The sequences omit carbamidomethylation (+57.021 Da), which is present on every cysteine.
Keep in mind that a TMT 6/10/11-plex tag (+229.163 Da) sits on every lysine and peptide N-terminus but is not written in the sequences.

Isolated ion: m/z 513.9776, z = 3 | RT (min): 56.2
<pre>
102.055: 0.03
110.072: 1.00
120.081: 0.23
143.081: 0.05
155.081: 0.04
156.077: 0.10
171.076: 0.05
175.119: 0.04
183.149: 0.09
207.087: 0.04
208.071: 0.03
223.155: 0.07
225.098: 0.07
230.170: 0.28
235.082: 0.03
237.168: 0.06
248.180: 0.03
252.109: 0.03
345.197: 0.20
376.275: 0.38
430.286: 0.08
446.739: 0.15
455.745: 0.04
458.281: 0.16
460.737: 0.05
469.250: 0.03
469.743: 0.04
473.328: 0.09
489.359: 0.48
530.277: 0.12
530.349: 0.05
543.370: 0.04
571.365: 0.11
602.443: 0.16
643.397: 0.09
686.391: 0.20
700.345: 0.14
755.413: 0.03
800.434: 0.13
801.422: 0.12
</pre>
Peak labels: 110.072 imm H, 230.170 intact tag, 345.197 b_1, 376.275 y_1, 430.286 a_2, 458.281 b_2, 460.737 b_6-H2O++, 469.743 b_6++, 489.359 y_2, 543.370 a_3, 571.365 b_3, 602.443 y_3, 686.391 b_4, 801.422 b_5
Rank 1: DLLN(+0.98)N(+0.98)HILK
How sure: good
Theoretical neutral mass: 1538.9074 Da; Precursor mass error: +2.3 ppm; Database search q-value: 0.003

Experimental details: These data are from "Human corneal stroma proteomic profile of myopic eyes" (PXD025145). organism=Homo sapiens. The proteins had been digested by trypsin. Tandem mass spectra were obtained on Q Exactive by means of HCD fragmentation.